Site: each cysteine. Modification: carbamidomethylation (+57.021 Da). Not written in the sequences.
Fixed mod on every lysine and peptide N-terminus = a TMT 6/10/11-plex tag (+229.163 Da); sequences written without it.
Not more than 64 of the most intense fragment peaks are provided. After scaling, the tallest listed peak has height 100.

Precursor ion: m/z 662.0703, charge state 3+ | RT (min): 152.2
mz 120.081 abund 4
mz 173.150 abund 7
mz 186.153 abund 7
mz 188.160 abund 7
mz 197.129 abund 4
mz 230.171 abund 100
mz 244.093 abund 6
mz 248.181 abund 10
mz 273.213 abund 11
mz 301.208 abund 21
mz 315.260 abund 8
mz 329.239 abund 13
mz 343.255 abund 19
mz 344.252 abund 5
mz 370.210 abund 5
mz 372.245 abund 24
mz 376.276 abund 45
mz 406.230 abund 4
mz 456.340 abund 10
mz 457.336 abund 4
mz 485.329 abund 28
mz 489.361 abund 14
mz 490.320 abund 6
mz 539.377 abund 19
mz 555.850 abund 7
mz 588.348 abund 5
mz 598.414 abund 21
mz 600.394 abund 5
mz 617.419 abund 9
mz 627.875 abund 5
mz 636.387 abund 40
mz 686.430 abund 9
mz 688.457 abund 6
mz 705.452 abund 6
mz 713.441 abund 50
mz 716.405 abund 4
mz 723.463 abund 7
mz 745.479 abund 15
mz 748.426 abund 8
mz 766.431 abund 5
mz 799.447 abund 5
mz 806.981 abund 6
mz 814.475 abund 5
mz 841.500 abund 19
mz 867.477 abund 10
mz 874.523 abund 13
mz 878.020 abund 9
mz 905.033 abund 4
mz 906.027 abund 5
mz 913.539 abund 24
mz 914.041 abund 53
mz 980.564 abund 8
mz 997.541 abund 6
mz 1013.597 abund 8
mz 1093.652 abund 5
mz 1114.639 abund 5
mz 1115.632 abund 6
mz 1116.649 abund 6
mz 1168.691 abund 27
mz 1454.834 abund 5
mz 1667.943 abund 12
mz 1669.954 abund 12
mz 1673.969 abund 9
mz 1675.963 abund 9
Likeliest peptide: AALLDQIREGAQLK
Match probability: 0.99
Other possibilities: -
Mods: only the fixed ones; Chemical formula: C82[13C]8H156N22[15N]2O25; Share of listed intensity explained: 56%; Bond coverage: 12 of 13; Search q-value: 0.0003; Protein: Actin nucleation-promoting factor WASL (WASL, O00401); Taxon: Homo sapiens; Neutral mass: 1983.189 Da; Order taken from the database: I7-R8
Fragment annotation:
mz 120.081 abund 4 ?
mz 173.150 abund 7 ?
mz 186.153 abund 7 ?
mz 188.160 abund 7 ?
mz 197.129 abund 4 ?
mz 230.171 abund 100 whole tag
mz 244.093 abund 6 int(DQ)
mz 248.181 abund 10 ?
mz 273.213 abund 11 a1
mz 301.208 abund 21 b1
mz 315.260 abund 8 ?
mz 329.239 abund 13 ?
mz 343.255 abund 19 ?
mz 344.252 abund 5 a2
mz 370.210 abund 5 int(GAQL)
mz 372.245 abund 24 b2
mz 376.276 abund 45 y1
mz 406.230 abund 4 ?
mz 456.340 abund 10 ?
mz 457.336 abund 4 a3
mz 485.329 abund 28 b3
mz 489.361 abund 14 y2
mz 490.320 abund 6 ?
mz 539.377 abund 19 ?
mz 555.850 abund 7 b8²⁺
mz 588.348 abund 5 ?
mz 598.414 abund 21 b4
mz 600.394 abund 5 y3-NH3
mz 617.419 abund 9 y3
mz 627.875 abund 5 y9-NH3²⁺
mz 636.387 abund 40 y9²⁺
mz 686.430 abund 9 ?
mz 688.457 abund 6 y4
mz 705.452 abund 6 ?
mz 713.441 abund 50 b5
mz 716.405 abund 4 ?
mz 723.463 abund 7 ?
mz 745.479 abund 15 y5
mz 748.426 abund 8 b12²⁺
mz 766.431 abund 5 ?
mz 799.447 abund 5 ?
mz 806.981 abund 6 y12²⁺
mz 814.475 abund 5 ?
mz 841.500 abund 19 b6
mz 867.477 abund 10 ?
mz 874.523 abund 13 y6
mz 878.020 abund 9 ?
mz 905.033 abund 4 ?
mz 906.027 abund 5 ?
mz 913.539 abund 24 ?
mz 914.041 abund 53 ?
mz 980.564 abund 8 ?
mz 997.541 abund 6 ?
mz 1013.597 abund 8 y7-NH3
mz 1093.652 abund 5 b8-NH3
mz 1114.639 abund 5 ?
mz 1115.632 abund 6 ?
mz 1116.649 abund 6 ?
mz 1168.691 abund 27 ?
mz 1454.834 abund 5 ?
mz 1667.943 abund 12 ?
mz 1669.954 abund 12 ?
mz 1673.969 abund 9 ?
mz 1675.963 abund 9 ?
Another precursor seems to contribute: LLTEFNK (2+), giving 456.340 is b2, 490.320 is y2, 686.430 is b4, 766.431 is y4, 867.477 is y5, 980.564 is y6

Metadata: Species sampled: Homo sapiens. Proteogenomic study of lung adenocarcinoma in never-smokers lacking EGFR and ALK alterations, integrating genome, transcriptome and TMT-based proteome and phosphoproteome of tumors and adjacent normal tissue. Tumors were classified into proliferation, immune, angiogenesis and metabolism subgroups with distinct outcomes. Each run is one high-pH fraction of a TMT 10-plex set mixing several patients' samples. Recorded for this sample: material: lung tissue; clinical group: never-smoker lung adenocarcinoma without EGFR or ALK alteration; extract: tryptic peptides, high-pH reversed-phase fraction, global proteome; fraction: 20. Digestion protease: trypsin. Run on Q Exactive, fragmented with HCD.